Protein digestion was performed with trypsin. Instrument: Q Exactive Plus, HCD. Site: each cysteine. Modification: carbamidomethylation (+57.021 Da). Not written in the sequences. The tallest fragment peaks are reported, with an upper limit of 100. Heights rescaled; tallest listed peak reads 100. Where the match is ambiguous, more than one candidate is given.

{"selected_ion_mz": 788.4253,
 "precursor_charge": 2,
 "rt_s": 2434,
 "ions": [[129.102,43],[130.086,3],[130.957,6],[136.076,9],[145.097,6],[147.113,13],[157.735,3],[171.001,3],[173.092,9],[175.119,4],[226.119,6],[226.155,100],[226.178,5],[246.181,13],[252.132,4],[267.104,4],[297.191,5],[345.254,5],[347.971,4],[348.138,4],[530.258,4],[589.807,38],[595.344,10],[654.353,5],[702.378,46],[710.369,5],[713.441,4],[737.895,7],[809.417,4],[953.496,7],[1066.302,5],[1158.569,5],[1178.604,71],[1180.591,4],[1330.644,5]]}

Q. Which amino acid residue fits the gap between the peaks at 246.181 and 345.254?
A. The match is valine (V): gap 99.073, residue mass 99.068.

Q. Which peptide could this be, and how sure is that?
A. TAPKPQSGVDSYVVK (firm)

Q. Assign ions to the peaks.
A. 129.102 is y1-H2O, 130.086 is y1-NH3, 136.076 is imm Y, 145.097 is a2, 147.113 is y1, 173.092 is b2, 226.119 is int PQ, 226.155 is int PK, 246.181 is y2, 252.132 is b3-H2O, 297.191 is int APK, 345.254 is y3, 589.807 is y11++, 595.344 is y5, 702.378 is y13++, 737.895 is y14++, 953.496 is y9, 1178.604 is y11, 1330.644 is b13

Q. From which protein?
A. Apyrase (AXG93_4689s1210, A0A176WMI0), residues 415 to 429 (not unique: other genes encoding it, 1).

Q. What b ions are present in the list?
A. b2 and b13.

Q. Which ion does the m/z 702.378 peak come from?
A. The peak at m/z 702.378 comes from y13++, that is, the last 13 residues (PKPQSGVDSYVVK), charge 2+.

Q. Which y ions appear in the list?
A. y1, y2, y3, y5, y9, y11, y13 and y14.